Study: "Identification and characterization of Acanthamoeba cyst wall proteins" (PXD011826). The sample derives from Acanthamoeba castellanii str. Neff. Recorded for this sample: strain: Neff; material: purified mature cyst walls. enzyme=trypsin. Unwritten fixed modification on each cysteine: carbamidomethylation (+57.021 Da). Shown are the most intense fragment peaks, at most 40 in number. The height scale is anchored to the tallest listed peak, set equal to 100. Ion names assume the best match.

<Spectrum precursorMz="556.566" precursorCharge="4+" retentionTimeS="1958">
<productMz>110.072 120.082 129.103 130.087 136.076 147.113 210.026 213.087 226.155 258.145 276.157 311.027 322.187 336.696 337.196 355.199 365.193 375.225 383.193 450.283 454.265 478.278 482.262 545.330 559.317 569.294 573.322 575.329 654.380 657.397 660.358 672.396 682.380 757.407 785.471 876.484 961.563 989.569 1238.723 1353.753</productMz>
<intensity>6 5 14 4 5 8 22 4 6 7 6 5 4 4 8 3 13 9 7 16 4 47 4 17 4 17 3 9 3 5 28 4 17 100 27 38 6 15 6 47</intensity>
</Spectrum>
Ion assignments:
mz,ion
147.11,y1 +K
276.16,y2 +E
375.23,y3 +V
545.33,y5 +GL
660.36,y6 +D
757.41,y7 +P
365.19,b4
478.28,b5 +L
575.33,b6 +P
336.70,b7++ +P
785.47,b8 +L
1238.72,b12
1353.75,b13 +D
130.09,y1-NH3
258.15,y2-H2O
654.38,b7-H2O
129.10,a2
450.28,a5
213.09,int(PD)
226.16,int(PK)
322.19,int(AHL)
383.19,int(LPDG)
454.27,int(PKLD)
482.26,int(PDGLV)
569.29,int(PKLDD)
682.38,int(PKLDDL)
110.07,immonium H
Sequence: GVAHLPPLPKLDDLPDGLVEK
Confidence: 0.99
Close rivals: none
Mods: none
Molecular formula: C102H167N25O30
Calculated monoisotopic mass: 2222.2311 Da
Intensity explained: 78%
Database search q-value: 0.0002
Organism: Acanthamoeba castellanii
Order not shown by the fragments: G1-H4, P9-D12, G17-L18